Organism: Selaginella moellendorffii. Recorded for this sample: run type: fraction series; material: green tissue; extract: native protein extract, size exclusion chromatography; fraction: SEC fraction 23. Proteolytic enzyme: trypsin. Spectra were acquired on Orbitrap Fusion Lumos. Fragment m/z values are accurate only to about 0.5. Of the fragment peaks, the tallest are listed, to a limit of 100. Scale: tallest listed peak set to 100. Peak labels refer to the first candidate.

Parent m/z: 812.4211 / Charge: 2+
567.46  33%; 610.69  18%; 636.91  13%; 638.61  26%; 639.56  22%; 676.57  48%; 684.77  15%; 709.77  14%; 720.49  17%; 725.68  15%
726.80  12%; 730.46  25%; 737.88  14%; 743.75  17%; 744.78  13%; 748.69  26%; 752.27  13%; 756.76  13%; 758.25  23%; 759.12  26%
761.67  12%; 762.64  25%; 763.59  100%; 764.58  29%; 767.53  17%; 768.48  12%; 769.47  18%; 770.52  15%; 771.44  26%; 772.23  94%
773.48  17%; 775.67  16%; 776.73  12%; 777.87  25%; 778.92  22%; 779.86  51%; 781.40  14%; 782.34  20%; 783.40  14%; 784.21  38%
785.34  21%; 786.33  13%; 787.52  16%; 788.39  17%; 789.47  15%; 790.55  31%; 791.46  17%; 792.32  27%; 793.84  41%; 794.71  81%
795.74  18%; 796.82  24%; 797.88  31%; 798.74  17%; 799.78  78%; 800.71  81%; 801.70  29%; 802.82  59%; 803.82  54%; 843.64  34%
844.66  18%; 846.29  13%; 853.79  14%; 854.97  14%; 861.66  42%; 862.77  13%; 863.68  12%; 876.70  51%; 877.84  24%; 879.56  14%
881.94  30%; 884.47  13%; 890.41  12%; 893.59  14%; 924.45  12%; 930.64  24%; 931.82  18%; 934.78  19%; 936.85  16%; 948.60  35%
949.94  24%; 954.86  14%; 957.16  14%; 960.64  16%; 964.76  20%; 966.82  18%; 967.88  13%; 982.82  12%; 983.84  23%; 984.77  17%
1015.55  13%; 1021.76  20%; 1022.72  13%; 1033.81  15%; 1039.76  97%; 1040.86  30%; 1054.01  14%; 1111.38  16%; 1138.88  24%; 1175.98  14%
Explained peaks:
763.59 y7
1039.76 y9
876.70 y8
676.57 y6
861.66 b8
948.60 b9
843.64 b8-H2O
567.46 b6-H2O
1040.86 y9 iso1
764.58 y7 iso1
877.84 y8 iso1
844.66 b8-H2O iso1
862.77 b8 iso1
Assignment: AIEATVYLSPETMAK
Match confidence: 99%
PTMs: none
Calculated monoisotopic mass: 1622.8226 Da
Intensity explained: 22%
Backbone bonds with an ion: 4 of 14
Neutral mass: 1622.828 Da
Order taken from the database: A1-V6, P10-K15